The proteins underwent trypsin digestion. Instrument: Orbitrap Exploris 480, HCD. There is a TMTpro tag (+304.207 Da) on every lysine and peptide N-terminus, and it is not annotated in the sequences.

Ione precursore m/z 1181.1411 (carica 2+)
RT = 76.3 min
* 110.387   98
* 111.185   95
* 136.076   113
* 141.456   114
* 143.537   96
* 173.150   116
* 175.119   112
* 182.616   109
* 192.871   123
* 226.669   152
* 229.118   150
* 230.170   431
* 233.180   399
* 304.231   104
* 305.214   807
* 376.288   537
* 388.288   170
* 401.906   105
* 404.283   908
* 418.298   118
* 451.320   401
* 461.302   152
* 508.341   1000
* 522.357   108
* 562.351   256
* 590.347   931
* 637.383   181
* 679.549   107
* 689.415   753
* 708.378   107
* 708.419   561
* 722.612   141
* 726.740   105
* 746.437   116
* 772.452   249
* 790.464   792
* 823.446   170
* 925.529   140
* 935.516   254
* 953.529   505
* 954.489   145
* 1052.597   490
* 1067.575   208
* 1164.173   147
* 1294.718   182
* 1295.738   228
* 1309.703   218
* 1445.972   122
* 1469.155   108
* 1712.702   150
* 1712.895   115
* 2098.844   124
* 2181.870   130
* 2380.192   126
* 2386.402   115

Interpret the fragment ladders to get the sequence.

Precursor m/z 1181.1411, charge 2+, neutral mass 2360.268 Da.

y series, read from the C-terminus, starting from water plus a proton (19.018):
y1 451.320: +432.302 = K(+304.21)
y2 508.341: +57.021 = G
y3 637.383: +129.042 = E
y4 708.419: +71.036 = A
y5 823.446: +115.027 = D
y6 954.489: +131.043 = M
y7 1067.575: +113.086 = L/I
y9 1309.703: +242.128 = a gap, perhaps E + L/I
Last y ion to MH+: 1051.57 = a gap, not read here

Series: b; read from: N-terminus; start: a proton (1.007):
b1 404.283: +403.276 = V with the terminal +304.21
b2 461.302: +57.019 = G
b3 590.347: +129.045 = E
b4 689.415: +99.068 = V
b5 790.464: +101.049 = T
b6 953.529: +163.065 = Y
b7 1052.597: +99.068 = V
b9 1294.718: +242.121 = a gap, perhaps E + L/I, or N + Q

Partial sequence: VGEVTYV{242.121}LMDAEGK. L stands for leucine or isoleucine, which have the same mass.

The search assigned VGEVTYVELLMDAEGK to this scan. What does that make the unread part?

Gap 242.121 -> EL (242.127)
Calculated mass 2360.279 Da; observed 2360.268 Da.

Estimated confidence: 0.99
Annotated peaks: 451.320 y1 +K | 508.341 y2 +G | 637.383 y3 +E | 708.419 y4 +A | 823.446 y5 +D | 954.489 y6 +M | 1067.575 y7 +L | 1309.703 y9 +EL | 404.283 b1 +V | 461.302 b2 +G | 590.347 b3 +E | 689.415 b4 +V | 790.464 b5 +T | 953.529 b6 +Y | 1052.597 b7 +V | 1294.718 b9 +EL | 772.452 b5-H2O | 935.516 b6-H2O | 376.288 a1 | 562.351 a3 | 925.529 a6 | 229.118 internal-EV | 136.076 Imm-Y | 305.214 whole tag